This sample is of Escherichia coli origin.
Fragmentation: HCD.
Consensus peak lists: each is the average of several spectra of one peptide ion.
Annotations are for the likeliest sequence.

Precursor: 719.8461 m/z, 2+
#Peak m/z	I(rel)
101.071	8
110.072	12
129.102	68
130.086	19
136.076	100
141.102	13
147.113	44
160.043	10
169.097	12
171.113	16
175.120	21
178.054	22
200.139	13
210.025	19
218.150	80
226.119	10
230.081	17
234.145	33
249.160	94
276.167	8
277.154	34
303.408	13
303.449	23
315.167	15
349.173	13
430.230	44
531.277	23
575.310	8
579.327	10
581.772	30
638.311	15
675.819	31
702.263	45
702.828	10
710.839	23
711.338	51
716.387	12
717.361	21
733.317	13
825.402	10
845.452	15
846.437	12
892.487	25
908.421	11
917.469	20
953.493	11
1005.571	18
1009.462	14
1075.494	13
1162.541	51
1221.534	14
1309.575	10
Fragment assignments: 129.10 -> y1-H2O; 130.09 -> y1-NH3; 136.08 -> immonium Y; 147.11 -> y1; 200.14 -> y2-H2O; 218.15 -> y2; 249.16 -> a2; 277.15 -> b2; 315.17 -> y3-H2O; 430.23 -> y4; 531.28 -> y5; 581.77 -> y10^2+; 638.31 -> y11^2+; 710.84 -> parent-H2O^2+; 711.34 -> parent-NH3^2+; 717.36 -> y6; 845.45 -> y7; 908.42 -> b7; 1009.46 -> b8; 1162.54 -> y10; 1221.53 -> b10
Match: YLSDDKWTPDAK
Match confidence: 0.99
Alternatives: none
Formula: C65H95N15O22 | Monoisotopic mass: 1437.6776 Da | Explained intensity: 61% | Cleavages seen: 8 of 11 | Order not fixed by the main ion series: S3-D5, P9-D10